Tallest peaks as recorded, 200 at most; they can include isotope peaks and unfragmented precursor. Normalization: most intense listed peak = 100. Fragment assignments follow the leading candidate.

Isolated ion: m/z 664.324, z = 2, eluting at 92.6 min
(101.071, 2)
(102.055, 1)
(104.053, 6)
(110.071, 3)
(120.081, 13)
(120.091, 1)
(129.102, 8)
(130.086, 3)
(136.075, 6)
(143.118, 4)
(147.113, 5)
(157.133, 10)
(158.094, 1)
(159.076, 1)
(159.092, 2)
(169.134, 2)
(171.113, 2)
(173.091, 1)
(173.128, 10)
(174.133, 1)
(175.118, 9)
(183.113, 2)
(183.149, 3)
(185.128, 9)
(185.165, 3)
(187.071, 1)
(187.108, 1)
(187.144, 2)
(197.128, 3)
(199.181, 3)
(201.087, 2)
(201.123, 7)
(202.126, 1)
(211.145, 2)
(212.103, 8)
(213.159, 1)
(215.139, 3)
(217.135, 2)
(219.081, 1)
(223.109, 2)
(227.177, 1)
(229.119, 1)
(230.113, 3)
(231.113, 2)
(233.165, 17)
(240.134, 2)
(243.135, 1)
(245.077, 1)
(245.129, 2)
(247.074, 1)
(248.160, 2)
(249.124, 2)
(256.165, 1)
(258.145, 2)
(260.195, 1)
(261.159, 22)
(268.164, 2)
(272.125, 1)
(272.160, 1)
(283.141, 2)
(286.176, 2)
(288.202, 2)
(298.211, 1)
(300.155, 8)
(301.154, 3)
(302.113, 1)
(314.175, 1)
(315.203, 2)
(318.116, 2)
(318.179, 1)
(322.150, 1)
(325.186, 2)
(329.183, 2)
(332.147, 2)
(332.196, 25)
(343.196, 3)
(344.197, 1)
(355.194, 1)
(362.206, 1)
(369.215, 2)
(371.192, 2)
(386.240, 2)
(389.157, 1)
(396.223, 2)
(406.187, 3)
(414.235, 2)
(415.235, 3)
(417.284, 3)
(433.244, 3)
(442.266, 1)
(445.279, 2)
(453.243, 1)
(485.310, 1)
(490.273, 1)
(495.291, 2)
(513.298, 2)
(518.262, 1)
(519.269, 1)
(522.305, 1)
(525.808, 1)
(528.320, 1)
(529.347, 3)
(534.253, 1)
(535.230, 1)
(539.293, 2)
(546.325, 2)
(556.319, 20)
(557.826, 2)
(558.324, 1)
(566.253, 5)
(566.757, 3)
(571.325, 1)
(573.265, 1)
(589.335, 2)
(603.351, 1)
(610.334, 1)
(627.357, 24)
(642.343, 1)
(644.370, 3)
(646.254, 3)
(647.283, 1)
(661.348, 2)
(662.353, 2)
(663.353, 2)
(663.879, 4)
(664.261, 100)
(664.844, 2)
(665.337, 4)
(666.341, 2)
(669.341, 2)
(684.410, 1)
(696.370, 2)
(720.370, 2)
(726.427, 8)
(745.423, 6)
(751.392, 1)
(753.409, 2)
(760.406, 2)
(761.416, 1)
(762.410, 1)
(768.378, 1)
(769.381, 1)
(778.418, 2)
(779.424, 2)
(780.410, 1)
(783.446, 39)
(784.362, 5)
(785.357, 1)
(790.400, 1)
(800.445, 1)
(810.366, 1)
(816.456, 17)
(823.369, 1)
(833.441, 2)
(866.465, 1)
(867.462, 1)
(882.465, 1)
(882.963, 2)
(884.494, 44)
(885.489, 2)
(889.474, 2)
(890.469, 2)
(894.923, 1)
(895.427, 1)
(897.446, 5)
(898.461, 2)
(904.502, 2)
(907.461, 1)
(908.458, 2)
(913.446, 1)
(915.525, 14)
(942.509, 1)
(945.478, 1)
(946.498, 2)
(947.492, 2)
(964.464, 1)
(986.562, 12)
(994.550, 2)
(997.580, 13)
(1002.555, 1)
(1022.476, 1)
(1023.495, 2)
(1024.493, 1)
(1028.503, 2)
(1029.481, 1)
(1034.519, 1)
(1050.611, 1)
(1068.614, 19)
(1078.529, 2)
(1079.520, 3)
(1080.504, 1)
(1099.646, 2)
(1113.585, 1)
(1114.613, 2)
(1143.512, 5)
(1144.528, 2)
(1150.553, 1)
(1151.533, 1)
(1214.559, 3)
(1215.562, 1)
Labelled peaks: a2 = 157.133, b2 = 185.128, y1 = 175.118, b3 = 300.155, immonium Y = 136.075, immonium M = 104.053, y6 = 784.362, y7 = 897.446, y9 = 1143.512, y9-CH4SO = 1079.520, y10 = 1214.559, y2 = 288.202, y6-CH4SO = 720.370, y5 = 669.341, y10-CH4SO = 1150.553, a3 = 272.160, y4 = 522.305, y10 M+1 = 1215.562, y1-NH3 = 158.094
Peptide call: IADMLDM[Oxidation]AYIR (confidence 90%)
Modifications: oxidation on M7; Chemical formula: C57H94N14O18S2; Theoretical neutral mass: 1326.6312 Da; Intensity explained: 10%; Backbone bonds with an ion: 9 of 10; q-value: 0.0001; Order taken from the database: A8-Y9
Likely also present: FLALTGVAPGQVR, 2+, precursor 664.88. Ions: b2 = 261.159, b3 = 332.196, b4 = 445.279, b5 = 546.325, y5 = 556.319, b6 = 603.351, y6 = 627.357, y7 = 726.427, y8 = 783.446, y9 = 884.494, y10 = 997.580, y11 = 1068.614

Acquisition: Digest: trypsin. Tandem mass spectra were obtained on Orbitrap Exploris 480 by means of HCD fragmentation.